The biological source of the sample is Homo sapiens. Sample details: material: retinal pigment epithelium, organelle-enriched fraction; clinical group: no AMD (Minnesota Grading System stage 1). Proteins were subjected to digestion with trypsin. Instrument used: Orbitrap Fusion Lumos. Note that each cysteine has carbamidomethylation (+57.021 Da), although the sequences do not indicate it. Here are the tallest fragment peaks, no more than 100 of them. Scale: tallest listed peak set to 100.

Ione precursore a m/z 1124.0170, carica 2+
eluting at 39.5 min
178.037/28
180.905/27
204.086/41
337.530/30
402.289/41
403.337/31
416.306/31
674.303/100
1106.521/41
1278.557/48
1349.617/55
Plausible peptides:
  AIEGPQTNSASTSSLEPCNQR [toss-up, 60%]
  other [toss-up, 40%]
Measured neutral mass: 2246.019 Da
Matched peaks:
674.303 → y5
1278.557 → y11
1349.617 → y12